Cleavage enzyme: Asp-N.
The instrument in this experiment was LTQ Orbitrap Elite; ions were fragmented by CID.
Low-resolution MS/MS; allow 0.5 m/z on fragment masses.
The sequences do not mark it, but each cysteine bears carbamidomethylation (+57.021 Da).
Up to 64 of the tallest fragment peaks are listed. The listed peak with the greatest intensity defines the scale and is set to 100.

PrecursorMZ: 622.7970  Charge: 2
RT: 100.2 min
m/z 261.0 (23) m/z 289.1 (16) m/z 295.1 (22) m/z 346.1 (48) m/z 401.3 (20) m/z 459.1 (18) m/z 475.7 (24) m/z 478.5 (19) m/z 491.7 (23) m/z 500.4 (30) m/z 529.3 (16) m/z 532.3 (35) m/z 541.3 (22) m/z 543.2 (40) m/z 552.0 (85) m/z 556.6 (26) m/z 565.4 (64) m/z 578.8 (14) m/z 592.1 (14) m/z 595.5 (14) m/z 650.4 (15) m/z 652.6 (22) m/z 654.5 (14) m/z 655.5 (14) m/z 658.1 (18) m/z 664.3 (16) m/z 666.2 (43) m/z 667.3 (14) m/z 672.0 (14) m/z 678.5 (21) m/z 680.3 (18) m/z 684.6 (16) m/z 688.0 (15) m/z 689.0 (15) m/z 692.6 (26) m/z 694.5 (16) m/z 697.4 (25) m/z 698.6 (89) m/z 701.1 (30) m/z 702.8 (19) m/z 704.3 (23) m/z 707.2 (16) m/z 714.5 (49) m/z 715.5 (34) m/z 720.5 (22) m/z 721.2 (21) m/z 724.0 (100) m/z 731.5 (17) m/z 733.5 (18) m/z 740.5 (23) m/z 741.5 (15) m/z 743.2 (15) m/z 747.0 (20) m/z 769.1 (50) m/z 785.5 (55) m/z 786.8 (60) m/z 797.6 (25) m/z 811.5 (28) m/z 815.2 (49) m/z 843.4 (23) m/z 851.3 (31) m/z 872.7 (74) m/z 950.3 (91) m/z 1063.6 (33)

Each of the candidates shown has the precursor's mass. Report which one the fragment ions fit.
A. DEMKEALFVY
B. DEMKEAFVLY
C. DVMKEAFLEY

B. The matched b and y ions number 7 for A, 11 for B and 4 for C.

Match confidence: confident
Peak identities:
* 295.1 = y2+
* 541.3 = y4+
* 565.4 = y9++
* 704.3 = b6+
* 851.3 = b7+
* 950.3 = b8+
* 1063.6 = b9+
* 532.3 = b9++